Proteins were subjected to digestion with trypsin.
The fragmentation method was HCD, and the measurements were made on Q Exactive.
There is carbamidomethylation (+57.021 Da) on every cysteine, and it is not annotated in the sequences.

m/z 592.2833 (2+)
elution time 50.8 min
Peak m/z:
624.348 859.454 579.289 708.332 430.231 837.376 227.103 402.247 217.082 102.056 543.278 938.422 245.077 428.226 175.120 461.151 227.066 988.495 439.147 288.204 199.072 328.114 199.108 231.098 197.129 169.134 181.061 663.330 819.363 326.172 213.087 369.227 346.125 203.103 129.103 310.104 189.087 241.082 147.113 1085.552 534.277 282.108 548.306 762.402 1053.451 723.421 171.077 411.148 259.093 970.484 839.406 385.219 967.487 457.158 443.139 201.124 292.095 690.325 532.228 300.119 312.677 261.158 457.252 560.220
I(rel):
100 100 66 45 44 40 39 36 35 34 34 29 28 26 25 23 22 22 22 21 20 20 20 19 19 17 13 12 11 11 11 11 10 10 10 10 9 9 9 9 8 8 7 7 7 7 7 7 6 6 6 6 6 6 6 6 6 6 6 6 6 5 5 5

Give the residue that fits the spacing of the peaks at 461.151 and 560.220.
Difference 99.069, in line with valine (V) (residue mass 99.068).

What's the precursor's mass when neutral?
A neutral mass of 1182.552 Da follows from (m/z − 1.00728) × 2.

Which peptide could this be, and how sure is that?
TDEDVPSAPPR
Estimated confidence: almost certain
Also possible: nothing close

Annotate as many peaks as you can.
624.35 y6+
217.08 b2+
102.06 E immonium
175.12 y1+
461.15 b4+
199.07 b2-H2O+
328.11 b3-H2O+
369.23 y3+
346.13 b3+
189.09 a2+
723.42 y7+
967.49 y9+
443.14 b4-H2O+
532.23 a5+
312.68 y6++
560.22 b5+
Further peaks fit a co-eluting peptide: VPEPVDTQTAK [z=2] - y1+ 147.11, b2+ 197.13, b3+ 326.17, y5+ 548.31, y6+ 663.33, y7+ 762.40, y8+ 859.45, y9+ 988.50, y10+ 1085.55